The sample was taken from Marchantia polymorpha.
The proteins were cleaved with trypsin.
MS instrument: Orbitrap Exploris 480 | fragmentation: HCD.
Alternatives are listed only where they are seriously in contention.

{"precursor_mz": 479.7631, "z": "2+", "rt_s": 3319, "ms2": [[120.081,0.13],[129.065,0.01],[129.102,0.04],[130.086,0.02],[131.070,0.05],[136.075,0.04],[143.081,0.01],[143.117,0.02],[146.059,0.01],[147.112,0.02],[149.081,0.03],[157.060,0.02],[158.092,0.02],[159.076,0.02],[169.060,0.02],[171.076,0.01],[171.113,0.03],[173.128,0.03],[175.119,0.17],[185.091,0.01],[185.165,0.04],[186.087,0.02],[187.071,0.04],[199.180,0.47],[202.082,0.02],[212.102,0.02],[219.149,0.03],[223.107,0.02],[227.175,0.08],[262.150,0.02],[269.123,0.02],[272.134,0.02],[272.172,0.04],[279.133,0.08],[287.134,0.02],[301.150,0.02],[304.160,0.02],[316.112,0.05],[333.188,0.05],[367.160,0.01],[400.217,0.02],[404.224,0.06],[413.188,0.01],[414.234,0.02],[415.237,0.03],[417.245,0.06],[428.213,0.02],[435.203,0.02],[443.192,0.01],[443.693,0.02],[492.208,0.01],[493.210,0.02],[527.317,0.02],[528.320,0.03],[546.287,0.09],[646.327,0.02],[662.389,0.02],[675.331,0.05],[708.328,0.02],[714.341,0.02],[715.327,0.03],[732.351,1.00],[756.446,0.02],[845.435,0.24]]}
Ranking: {"LLGEEIER": 0.99}
Calculated mass: 957.5131 Da
Precursor error: -1.5 ppm
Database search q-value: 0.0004
Precursor neutral mass: 957.512 Da
Annotated peaks: y1 +R = 175.119; y2 +E = 304.160; y3 +I = 417.245; y4 +E = 546.287; y5 +E = 675.331; y6 +G = 732.351; y7 +L = 845.435; b2 +LL = 227.175; y1-NH3 = 158.092; y2-NH3 = 287.134; y3-NH3 = 400.217; y6-H2O = 714.341; y6-NH3 = 715.327; a2 = 199.180; int LG-CO = 143.117; int GE-CO = 159.076; int GE-H2O = 169.060; int LG = 171.113; int GE = 187.071; int GEE = 316.112